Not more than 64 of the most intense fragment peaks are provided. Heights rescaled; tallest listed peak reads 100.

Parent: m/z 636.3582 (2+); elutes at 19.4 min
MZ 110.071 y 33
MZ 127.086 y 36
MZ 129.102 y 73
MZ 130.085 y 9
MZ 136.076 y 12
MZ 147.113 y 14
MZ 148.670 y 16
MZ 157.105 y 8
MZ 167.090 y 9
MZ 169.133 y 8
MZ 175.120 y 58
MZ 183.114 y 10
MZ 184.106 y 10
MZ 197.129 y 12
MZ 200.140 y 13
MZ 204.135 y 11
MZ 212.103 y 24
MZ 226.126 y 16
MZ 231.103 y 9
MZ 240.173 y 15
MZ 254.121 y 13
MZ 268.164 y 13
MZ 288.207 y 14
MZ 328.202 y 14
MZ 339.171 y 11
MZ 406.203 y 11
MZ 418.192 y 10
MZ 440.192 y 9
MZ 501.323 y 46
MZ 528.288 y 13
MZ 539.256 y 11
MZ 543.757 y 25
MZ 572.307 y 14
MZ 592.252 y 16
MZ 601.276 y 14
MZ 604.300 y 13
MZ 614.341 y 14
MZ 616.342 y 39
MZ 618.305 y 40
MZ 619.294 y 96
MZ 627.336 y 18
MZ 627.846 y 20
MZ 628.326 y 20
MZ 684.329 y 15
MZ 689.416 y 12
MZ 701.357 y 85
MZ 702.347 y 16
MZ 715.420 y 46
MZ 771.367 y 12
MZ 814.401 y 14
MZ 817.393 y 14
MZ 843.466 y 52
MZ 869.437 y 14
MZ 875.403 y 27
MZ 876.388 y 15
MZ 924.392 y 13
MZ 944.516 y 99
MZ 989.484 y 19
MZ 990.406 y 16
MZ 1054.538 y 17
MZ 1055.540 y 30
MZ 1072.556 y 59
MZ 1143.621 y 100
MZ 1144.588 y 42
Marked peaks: 175.120 y1 +R | 288.207 y2 +L | 501.323 y4 +NV | 616.342 y5 +D | 715.420 y6 +V | 843.466 y7 +Q | 944.516 y8 +T | 1072.556 y9 +Q | 1143.621 y10 +A | 572.307 y10++ | 200.140 b2 +KA | 328.202 b3 +Q | 1055.540 y9-NH3 | 528.288 y9-NH3++ | 183.114 b2-NH3 | 627.846 parent-NH3++
Match: KAQTQVDNVLR (99%)
Molecular formula: C53H94N18O18 | Monoisotopic mass: 1270.6993 Da | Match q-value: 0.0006 | Neutral mass: 1270.702 Da

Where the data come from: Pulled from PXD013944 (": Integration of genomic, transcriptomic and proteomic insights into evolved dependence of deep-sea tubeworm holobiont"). The sample: organism: Paraescarpia echinospica with endosymbiont; material: trophosome; setting: deep-sea cold seep. The proteins had been digested by trypsin. What were the spectra measured on? LTQ Orbitrap.